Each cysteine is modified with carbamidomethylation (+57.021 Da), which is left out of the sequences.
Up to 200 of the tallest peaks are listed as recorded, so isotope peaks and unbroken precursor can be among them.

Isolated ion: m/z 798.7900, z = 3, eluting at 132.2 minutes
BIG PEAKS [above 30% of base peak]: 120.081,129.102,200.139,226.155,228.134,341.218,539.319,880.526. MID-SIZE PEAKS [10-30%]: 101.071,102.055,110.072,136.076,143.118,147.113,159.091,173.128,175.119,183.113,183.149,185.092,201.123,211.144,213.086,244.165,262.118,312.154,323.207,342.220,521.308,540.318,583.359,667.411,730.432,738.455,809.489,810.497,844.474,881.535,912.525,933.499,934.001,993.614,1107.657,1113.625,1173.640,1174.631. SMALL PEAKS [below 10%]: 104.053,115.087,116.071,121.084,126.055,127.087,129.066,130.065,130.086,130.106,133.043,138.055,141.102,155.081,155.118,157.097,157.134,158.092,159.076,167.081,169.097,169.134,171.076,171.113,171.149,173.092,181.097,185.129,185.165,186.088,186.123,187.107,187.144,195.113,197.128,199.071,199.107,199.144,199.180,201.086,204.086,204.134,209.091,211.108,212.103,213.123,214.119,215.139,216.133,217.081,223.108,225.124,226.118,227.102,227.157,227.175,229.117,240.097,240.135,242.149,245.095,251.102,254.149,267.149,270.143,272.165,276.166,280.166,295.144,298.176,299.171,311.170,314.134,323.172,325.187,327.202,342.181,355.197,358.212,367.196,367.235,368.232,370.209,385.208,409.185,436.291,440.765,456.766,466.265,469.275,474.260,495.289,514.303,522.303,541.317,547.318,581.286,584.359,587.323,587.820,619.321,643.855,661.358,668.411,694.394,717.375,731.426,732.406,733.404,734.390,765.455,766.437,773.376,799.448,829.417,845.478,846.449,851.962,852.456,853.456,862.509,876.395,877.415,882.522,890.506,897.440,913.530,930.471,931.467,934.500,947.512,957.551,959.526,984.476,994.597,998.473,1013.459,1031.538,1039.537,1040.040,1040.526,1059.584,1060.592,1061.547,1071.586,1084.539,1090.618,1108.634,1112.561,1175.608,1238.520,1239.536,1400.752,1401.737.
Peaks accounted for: 147.113 is y1, 244.165 is y2, 341.218 is y3, 171.113 is y3 2+, 539.319 is y5, 667.411 is y6, 738.455 is y7, 809.489 is y8, 880.526 is y9, 440.765 is y9 2+, 993.614 is y10, 1107.657 is y11, 201.123 is b2, 765.455 is b7, 912.525 is b8, 456.766 is b8 2+, 1059.584 is b9, 1173.640 is b10, 587.323 is b10 2+, 643.855 is b11 2+, 1400.752 is b12, 129.102 is y1-H2O, 130.086 is y1-NH3, 226.155 is y2-H2O, 323.207 is y3-H2O, 213.123 is y4-NH3 2+, 521.308 is y5-H2O, 522.303 is y5-NH3, 862.509 is y9-H2O, 1090.618 is y11-NH3, 183.113 is b2-H2O, 312.154 is b3-H2O, 173.128 is a2, 157.134 is internal IA-CO, 181.097 is internal PT-H2O, 183.149 is internal PI-CO, 185.129 is internal IA, 195.113 is internal PP, 199.071 is internal SE-H2O, 199.107 is internal PT, 200.139 is internal AK, 209.091 is internal EP-H2O, 211.144 is internal PI, 214.119 is internal AAA, 217.081 is internal SE, 227.102 is internal EP, 228.134 is internal NL, 262.118 is internal FN, 267.149 is internal FF-CO, 295.144 is internal FF, 299.171 is internal NIA, 314.134 is internal SEP, 327.202 is internal KPT, 355.197 is internal EPK, 358.212 is internal PIF, 368.232 is internal AAKP, 370.209 is internal NIAA, 409.185 is internal FFN, 436.291 is internal PKPI, 583.359 is internal PKPIF, 619.321 is internal PIFFN, 730.432 is internal PKPIFF, 732.406 is internal PIFFNL, 102.055 is immonium E, 120.081 is immonium F, 121.084 is immonium F M+1, 130.106 is y1-H2O M+1, 227.157 is y2-H2O M+1, 342.220 is y3 M+1, 540.318 is y5 M+1, 541.317 is y5 M+2, 584.359 is internal PKPIF M+1, 587.820 is b10 2+ M+1, 668.411 is y6 M+1, 733.404 is internal PIFFNL M+1, 810.497 is y8 M+1, 881.535 is y9 M+1, 913.530 is b8 M+1, 1060.592 is b9 M+1
Putative peptide: LSEPKPIFFNLNIAAAKPTPPK picked at isotope +1
Posterior probability: 80%
Next best: LSEPKPIFFNLN[Deamidated]IAAAKPTPPK 5%
Source protein: Protein SON (SON, P18583)
Residues: 2145-2166
Organism: Homo sapiens

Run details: The sample material stems from Homo sapiens. The sample: material: peripheral blood mononuclear cells; treatment: inflammatory stimulation; extract: nuclear proteins; method: Q Exactive LC-MS/MS. The digestion used trypsin. Tandem mass spectra were obtained by HCD.